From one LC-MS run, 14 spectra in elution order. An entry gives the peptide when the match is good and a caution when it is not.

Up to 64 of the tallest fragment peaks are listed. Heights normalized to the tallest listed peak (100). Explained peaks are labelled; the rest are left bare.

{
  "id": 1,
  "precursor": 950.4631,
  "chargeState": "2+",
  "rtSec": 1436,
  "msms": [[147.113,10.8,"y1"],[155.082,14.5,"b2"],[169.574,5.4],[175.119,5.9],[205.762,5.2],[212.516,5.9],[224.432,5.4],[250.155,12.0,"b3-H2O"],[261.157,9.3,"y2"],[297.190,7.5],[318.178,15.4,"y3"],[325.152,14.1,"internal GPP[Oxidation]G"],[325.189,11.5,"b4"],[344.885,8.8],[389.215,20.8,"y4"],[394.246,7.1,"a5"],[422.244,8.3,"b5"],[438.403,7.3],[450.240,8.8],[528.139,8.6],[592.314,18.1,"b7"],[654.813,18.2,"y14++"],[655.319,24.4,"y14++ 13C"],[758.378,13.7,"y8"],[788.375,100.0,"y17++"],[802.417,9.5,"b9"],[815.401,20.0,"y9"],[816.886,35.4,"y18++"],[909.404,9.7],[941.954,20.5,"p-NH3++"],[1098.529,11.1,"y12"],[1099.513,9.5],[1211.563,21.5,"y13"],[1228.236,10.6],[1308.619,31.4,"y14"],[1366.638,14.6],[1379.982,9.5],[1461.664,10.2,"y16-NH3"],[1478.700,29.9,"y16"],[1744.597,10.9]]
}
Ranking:
1. GPLGPP[Oxidation]GPP[Oxidation]GPEGPNGTAGNK (prob. 0.70)

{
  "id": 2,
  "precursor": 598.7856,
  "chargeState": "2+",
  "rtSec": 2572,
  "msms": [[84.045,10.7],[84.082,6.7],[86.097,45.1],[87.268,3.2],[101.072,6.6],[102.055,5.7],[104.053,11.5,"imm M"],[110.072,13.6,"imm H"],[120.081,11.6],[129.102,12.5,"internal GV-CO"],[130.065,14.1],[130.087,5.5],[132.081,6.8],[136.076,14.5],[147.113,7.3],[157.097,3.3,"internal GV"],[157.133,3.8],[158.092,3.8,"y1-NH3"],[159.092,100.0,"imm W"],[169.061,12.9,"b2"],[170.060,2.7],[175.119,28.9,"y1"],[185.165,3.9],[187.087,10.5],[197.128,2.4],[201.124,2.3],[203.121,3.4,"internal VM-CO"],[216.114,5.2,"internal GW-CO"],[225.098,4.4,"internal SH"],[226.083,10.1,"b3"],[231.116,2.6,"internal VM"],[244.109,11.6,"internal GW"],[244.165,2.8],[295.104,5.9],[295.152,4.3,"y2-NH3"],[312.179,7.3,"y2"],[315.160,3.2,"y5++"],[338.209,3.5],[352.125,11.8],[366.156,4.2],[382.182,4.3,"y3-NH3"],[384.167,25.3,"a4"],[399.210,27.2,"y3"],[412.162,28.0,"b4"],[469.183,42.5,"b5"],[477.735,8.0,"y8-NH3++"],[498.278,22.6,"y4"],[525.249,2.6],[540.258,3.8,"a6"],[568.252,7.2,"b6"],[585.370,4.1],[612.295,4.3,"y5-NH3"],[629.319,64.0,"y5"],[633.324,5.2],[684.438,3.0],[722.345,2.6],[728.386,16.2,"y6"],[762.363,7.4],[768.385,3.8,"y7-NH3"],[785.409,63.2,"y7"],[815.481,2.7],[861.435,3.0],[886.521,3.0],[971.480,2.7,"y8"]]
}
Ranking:
1. AN[Ammonia-loss]GWGVMVSHR (prob. 0.70)

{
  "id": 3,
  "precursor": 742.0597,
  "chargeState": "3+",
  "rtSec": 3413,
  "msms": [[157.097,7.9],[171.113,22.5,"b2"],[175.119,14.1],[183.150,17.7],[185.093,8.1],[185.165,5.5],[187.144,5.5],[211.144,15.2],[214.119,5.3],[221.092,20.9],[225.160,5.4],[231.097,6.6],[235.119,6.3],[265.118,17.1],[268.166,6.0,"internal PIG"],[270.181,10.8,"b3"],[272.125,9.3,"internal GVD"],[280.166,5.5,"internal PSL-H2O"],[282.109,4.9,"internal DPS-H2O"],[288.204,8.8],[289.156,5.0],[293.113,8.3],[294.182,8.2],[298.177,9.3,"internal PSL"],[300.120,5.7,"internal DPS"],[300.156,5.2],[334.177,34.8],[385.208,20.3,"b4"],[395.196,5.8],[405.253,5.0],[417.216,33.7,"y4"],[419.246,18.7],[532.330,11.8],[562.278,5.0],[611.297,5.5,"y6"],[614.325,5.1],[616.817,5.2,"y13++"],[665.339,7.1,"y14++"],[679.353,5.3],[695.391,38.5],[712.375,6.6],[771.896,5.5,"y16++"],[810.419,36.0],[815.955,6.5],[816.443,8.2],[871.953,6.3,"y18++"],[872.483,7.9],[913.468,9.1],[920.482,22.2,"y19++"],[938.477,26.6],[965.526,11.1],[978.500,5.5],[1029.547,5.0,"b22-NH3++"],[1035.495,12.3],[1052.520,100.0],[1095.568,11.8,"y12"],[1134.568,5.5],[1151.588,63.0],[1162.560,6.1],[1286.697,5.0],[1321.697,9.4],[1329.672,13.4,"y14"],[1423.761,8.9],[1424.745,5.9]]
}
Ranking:
1. LGVDPSLVNPHGGAVSIGHPIGM (prob. 0.90)

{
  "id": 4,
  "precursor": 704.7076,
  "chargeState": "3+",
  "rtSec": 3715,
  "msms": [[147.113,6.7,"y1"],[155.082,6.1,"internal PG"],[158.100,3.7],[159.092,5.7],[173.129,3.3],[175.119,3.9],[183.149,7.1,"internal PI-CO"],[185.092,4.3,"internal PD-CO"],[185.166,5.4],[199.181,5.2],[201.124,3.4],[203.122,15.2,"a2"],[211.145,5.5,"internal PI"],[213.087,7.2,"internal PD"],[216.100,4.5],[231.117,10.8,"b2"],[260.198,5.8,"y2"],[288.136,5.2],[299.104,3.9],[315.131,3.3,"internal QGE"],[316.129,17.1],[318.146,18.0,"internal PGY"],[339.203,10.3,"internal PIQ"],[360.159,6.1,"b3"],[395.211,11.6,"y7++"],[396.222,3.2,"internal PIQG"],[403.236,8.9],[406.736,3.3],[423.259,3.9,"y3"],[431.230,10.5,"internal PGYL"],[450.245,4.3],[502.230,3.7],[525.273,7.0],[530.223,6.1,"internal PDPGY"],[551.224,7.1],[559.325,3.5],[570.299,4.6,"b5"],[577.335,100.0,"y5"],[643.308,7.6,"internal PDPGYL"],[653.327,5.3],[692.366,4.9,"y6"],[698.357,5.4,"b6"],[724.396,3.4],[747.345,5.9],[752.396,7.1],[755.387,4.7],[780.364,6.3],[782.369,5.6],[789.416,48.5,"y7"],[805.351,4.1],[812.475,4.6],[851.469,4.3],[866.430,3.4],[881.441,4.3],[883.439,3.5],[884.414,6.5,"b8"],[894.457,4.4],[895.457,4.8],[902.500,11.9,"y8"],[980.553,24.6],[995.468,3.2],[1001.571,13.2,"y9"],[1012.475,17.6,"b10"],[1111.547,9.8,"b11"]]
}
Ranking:
1. MVEPIQGEAGVVLPDPGYLK (prob. 0.99)

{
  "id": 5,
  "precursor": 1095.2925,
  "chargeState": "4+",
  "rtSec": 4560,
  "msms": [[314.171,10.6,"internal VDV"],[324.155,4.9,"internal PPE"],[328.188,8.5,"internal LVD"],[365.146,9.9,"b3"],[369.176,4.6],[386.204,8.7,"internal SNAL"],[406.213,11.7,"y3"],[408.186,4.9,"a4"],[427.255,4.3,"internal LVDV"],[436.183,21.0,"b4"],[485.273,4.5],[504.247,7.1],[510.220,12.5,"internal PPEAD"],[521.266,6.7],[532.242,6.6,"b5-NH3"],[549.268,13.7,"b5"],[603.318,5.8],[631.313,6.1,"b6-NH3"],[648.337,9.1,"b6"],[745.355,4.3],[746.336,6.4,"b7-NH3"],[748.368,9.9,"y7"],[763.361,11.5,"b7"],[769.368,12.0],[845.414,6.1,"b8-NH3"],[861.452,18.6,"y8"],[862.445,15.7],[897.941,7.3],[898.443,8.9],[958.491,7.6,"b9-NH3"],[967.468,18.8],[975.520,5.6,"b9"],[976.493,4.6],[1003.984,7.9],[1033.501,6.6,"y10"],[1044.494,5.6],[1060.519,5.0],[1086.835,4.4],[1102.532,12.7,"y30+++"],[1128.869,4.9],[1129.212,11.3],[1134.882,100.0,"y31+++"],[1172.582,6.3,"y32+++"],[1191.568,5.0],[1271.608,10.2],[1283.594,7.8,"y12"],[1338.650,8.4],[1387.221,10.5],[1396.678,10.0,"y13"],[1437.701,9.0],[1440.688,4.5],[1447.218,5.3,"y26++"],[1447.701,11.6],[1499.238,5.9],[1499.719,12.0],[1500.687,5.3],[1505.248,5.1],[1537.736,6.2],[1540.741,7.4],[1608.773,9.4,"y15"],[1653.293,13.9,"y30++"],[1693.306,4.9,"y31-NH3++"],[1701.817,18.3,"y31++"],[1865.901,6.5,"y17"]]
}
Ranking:
1. YSNALVDVLPPEADSSIQMLRPDEKPDISYGDIGGLDMQK isolated at M+1 (prob. 0.90)

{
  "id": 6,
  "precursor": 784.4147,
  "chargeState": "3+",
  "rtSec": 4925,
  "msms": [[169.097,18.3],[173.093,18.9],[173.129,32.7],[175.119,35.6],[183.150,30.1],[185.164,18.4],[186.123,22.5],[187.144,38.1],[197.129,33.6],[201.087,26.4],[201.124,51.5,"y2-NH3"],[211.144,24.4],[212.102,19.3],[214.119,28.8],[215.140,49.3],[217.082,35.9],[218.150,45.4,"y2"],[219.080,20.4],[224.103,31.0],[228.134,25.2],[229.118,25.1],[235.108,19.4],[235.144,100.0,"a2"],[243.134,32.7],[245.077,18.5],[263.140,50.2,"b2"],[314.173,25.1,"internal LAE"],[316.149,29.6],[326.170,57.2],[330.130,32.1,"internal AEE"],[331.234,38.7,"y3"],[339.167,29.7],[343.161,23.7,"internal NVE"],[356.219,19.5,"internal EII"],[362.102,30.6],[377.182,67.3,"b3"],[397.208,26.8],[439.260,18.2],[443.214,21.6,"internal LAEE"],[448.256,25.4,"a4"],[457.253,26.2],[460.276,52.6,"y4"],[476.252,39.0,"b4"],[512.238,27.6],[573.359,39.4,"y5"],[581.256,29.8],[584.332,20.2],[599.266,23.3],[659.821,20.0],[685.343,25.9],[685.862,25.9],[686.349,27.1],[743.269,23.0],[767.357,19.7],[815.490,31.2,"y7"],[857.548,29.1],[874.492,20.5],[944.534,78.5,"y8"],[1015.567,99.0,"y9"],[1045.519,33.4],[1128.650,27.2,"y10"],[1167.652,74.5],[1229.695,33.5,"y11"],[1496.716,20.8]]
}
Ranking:
1. YVNVEGTTQETLAEEIIEIAK isolated at M+1 (prob. 0.90)

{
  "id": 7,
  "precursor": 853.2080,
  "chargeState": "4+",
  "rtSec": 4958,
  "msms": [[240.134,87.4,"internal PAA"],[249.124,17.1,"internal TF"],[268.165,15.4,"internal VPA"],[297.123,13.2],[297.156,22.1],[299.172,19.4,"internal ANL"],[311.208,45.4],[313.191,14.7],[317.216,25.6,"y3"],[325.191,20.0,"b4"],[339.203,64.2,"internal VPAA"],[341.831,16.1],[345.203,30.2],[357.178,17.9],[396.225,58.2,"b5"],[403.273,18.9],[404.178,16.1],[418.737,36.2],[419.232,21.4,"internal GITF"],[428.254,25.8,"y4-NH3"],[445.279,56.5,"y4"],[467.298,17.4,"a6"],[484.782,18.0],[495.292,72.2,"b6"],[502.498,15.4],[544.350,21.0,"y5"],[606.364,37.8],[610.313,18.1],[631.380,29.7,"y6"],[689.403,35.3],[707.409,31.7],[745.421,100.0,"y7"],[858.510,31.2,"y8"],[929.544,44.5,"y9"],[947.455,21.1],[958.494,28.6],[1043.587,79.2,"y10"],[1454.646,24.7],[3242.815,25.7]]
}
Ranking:
1. GVPAAVPGITFLSGGQSELDATANLNAINSVQLGK (prob. 0.90)

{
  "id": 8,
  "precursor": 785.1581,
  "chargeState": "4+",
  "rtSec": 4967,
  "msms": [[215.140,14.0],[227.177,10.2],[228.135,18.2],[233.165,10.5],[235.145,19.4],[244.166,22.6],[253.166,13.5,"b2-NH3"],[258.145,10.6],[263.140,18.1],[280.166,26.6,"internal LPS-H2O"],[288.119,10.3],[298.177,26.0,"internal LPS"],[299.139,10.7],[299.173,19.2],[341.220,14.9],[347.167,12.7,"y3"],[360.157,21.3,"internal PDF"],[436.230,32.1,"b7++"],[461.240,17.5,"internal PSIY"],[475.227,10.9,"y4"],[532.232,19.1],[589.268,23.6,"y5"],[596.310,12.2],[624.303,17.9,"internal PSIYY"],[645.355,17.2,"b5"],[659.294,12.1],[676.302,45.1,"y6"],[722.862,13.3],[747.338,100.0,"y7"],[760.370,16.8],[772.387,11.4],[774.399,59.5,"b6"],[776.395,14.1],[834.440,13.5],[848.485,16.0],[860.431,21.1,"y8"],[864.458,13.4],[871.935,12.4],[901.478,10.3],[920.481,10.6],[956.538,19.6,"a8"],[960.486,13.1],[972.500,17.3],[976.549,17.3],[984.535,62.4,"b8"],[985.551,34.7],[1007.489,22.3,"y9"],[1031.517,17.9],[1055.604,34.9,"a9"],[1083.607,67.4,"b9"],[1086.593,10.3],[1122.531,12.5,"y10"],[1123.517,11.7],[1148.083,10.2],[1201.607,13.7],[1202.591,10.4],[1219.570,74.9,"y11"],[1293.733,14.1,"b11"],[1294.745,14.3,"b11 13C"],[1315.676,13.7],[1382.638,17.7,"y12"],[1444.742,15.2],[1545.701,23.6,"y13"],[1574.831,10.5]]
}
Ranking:
1. LRPFMEPIVPLPSIYYPDFIASNQGDR isolated at M+2 (prob. 0.99)

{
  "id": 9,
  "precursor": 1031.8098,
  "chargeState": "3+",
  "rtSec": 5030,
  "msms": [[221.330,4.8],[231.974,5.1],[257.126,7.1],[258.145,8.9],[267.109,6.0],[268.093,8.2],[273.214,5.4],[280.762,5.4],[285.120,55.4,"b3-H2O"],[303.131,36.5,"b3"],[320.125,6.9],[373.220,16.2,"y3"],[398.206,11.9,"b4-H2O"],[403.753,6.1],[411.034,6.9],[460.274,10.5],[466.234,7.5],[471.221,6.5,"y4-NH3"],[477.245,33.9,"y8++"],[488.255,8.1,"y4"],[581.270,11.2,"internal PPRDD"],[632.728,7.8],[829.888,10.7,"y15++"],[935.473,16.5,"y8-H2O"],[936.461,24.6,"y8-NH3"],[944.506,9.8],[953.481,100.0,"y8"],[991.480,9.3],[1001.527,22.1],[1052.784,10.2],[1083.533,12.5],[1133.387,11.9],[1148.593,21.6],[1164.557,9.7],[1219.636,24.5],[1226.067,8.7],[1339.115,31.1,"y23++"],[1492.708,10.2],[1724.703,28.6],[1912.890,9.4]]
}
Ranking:
1. SNTIPMDNWDFLGMSAIMDPPRDDTPR isolated at M+1 (prob. 0.60)

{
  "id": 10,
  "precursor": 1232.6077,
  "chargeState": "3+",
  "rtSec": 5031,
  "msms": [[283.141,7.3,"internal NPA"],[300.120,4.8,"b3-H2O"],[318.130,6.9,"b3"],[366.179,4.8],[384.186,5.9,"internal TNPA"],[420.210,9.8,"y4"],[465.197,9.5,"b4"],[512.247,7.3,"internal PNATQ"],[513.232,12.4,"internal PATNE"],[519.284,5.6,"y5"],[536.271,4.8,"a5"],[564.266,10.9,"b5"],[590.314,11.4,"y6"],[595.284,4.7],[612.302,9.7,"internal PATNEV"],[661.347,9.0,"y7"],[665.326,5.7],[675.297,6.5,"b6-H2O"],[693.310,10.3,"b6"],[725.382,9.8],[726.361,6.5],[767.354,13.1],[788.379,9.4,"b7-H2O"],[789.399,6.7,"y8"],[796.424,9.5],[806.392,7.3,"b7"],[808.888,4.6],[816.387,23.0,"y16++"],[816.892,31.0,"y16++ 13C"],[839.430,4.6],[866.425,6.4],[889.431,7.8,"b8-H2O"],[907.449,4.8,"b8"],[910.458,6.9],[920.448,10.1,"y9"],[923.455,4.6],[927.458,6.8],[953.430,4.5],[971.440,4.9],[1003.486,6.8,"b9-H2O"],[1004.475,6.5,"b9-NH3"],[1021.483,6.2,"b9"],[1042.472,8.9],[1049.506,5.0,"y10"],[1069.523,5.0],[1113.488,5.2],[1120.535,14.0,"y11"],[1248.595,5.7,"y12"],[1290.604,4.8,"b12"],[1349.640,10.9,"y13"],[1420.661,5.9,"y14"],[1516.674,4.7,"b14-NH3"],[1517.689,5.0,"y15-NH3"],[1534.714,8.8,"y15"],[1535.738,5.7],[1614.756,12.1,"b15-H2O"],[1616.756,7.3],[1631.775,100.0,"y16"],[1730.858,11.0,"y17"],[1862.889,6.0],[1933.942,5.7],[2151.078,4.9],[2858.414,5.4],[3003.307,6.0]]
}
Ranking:
1. TTDFVELTNPATNEVIAM[Oxidation]VPNATQAEMQAAVDSAK isolated at M+2 (prob. 0.90)

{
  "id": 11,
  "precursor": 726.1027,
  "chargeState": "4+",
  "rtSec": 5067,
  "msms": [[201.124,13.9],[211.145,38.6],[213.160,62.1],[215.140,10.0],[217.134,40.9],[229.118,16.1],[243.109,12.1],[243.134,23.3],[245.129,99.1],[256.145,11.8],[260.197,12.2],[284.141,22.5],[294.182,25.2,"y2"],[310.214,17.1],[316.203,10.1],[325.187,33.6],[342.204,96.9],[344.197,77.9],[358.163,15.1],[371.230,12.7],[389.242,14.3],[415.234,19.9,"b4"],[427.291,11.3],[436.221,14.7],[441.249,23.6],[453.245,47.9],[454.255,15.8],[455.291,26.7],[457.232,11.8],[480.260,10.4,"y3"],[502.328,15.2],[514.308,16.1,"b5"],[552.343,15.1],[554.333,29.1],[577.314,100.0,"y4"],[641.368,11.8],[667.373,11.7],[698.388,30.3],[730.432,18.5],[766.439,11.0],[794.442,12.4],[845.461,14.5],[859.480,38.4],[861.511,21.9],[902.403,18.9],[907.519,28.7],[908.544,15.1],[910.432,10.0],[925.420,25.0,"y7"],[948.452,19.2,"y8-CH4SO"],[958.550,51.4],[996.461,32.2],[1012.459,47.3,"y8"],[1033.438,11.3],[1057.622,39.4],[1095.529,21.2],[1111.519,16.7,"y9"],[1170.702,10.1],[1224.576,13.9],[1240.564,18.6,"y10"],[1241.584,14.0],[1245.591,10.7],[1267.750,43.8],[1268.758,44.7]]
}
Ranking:
1. AVPFVPISGFNGDNMLEVSSNM[Oxidation]PWFK isolated at M+2 (prob. 0.55)
2. AVPFVPISGFN[Deamidated]GDNMLEVSSNM[Oxidation]PWFK isolated at M+1 (prob. 0.25)
3. AVPFVPISGFNGDN[Deamidated]MLEVSSNM[Oxidation]PWFK isolated at M+1 (prob. 0.05)

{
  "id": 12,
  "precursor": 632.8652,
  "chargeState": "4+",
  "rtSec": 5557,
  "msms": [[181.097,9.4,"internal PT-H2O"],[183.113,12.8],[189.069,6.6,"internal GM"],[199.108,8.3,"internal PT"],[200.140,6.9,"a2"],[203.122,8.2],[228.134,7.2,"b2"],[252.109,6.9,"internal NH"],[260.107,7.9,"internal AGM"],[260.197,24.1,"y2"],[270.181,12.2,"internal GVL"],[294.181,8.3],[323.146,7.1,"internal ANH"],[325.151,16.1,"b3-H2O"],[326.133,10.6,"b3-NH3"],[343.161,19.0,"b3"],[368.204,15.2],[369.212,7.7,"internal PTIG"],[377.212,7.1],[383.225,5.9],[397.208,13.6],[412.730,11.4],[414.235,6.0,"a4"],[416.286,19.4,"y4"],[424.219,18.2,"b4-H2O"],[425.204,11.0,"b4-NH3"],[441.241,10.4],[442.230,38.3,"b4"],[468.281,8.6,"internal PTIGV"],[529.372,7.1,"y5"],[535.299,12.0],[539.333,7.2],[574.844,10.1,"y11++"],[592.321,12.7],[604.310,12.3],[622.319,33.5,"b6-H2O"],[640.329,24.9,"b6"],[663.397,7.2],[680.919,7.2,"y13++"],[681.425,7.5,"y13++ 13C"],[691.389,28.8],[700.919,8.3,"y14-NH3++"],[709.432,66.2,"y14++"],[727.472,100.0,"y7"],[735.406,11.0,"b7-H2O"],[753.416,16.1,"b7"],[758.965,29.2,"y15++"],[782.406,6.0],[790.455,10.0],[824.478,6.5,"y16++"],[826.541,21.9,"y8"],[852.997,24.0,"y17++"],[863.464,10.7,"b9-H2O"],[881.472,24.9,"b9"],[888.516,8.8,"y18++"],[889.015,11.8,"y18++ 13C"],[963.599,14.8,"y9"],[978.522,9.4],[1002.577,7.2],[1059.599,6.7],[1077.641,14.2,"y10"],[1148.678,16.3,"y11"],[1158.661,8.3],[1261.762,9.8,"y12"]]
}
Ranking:
1. QVDVPTLAGMVGVLANHVPTIGVLK (prob. 0.99)

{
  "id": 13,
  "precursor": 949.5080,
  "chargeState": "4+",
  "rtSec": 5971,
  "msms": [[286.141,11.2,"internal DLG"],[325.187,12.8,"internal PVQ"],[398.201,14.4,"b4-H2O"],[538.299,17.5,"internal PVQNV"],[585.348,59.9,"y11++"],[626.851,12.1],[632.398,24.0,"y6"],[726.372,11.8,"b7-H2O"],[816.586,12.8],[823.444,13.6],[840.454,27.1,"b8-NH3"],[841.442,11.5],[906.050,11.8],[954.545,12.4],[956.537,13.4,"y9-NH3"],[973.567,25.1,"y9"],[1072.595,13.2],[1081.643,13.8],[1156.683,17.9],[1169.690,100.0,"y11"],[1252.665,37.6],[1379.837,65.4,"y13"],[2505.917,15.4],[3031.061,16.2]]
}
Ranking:
1. LSNTLNTLLVDLGLDDDEGTNAEPIPVQNVTASILK isolated at M+2 (prob. 0.55)

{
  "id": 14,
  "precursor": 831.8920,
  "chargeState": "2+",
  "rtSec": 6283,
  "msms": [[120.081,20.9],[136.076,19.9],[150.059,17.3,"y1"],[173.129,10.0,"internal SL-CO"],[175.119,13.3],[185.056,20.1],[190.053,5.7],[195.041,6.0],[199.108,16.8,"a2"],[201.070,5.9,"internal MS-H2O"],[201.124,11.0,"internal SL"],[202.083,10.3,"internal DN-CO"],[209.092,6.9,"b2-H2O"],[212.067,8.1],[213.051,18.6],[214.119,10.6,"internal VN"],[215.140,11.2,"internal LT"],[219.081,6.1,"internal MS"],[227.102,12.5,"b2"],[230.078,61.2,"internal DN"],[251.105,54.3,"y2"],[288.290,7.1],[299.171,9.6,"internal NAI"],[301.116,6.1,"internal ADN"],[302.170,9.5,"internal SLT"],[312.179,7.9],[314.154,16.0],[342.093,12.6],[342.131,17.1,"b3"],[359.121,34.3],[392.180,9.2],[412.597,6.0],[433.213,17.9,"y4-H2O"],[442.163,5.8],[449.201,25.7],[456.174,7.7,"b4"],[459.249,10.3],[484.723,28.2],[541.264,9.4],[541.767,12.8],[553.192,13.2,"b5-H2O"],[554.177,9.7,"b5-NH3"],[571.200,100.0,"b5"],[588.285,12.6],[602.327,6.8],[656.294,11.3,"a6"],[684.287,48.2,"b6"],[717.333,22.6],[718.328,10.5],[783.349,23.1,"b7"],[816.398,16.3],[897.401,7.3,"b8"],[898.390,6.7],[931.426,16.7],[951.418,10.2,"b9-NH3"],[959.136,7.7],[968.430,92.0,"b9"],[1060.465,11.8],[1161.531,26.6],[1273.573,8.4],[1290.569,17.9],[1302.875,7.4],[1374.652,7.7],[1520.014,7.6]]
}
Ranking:
1. [Delta:H(2)C(2)]-EADNDIVNAIMSLTM (prob. 0.85)

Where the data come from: The protein sample was treated with trypsin for digestion. Fragmented by HCD.